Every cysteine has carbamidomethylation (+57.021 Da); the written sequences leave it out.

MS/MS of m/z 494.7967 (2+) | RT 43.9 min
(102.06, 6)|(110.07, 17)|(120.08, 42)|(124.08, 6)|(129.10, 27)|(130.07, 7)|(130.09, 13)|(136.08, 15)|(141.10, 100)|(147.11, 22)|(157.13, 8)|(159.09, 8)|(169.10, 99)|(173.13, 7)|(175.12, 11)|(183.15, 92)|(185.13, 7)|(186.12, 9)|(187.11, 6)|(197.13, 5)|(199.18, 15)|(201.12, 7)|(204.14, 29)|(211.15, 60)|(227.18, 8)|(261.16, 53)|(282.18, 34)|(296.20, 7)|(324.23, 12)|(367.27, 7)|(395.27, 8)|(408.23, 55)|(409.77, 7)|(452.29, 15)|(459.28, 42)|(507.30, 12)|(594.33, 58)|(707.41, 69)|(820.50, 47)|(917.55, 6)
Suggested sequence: APILSVFGGK [0.99]
Monoisotopic mass: 987.5753 Da
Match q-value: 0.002
Termini: one end was not made by the enzyme
Peak assignments:
(102.06, 6) unknown|(110.07, 17) unknown|(120.08, 42) imm. F|(124.08, 6) unknown|(129.10, 27) y1-H2O|(130.07, 7) unknown|(130.09, 13) y1-NH3|(136.08, 15) unknown|(141.10, 100) a2|(147.11, 22) y1|(157.13, 8) unknown|(159.09, 8) unknown|(169.10, 99) b2|(173.13, 7) internal-LS-CO|(175.12, 11) unknown|(183.15, 92) internal-PI-CO|(185.13, 7) unknown|(186.12, 9) y2-H2O|(187.11, 6) y2-NH3|(197.13, 5) unknown|(199.18, 15) internal-IL-CO|(201.12, 7) internal-LS|(204.14, 29) y2|(211.15, 60) internal-PI|(227.18, 8) internal-IL|(261.16, 53) y3|(282.18, 34) b3|(296.20, 7) unknown|(324.23, 12) internal-PIL|(367.27, 7) a4|(395.27, 8) b4|(408.23, 55) y4|(409.77, 7) unknown|(452.29, 15) unknown|(459.28, 42) y9²⁺|(507.30, 12) y5|(594.33, 58) y6|(707.41, 69) y7|(820.50, 47) y8|(917.55, 6) y9

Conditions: For digestion, trypsin was used. MS2 spectra: HCD, acquired on Q Exactive HF.